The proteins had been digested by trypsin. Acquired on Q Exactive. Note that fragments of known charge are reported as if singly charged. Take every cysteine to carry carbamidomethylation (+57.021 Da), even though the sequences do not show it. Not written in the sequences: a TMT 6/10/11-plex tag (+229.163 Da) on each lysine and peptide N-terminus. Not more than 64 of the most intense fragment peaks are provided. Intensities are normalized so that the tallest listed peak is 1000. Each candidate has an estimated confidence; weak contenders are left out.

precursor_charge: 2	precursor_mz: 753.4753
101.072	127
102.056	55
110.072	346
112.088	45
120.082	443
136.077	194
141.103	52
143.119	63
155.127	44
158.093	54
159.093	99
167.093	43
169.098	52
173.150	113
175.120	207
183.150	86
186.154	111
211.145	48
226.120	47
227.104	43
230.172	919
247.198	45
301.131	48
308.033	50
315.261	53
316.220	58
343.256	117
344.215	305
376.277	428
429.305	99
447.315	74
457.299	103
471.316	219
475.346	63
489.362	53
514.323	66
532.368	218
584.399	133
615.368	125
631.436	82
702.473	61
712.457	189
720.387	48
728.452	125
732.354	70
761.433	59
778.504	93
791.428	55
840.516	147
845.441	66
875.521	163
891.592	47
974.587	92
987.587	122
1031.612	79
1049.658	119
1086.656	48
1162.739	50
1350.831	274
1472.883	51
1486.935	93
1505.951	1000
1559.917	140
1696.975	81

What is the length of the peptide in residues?
It contains 10 residues.

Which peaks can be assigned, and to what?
{"y1": 376.28, "y2": 475.35, "y3": 532.37, "y4": 631.44, "y5": 778.50, "y6": 891.59, "y8": 1049.66, "y9": 1162.74, "b1": 344.22, "b2": 457.30, "b3": 514.32, "b4": 615.37, "b5": 728.45, "b6": 875.52, "b7": 974.59, "b8": 1031.61, "a1": 316.22, "a2": 429.31, "precursor": 1505.95, "imm(F)": 120.08, "tag ion": 230.17}

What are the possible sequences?
#1 NIGTLFVGVK (confidence 0.99)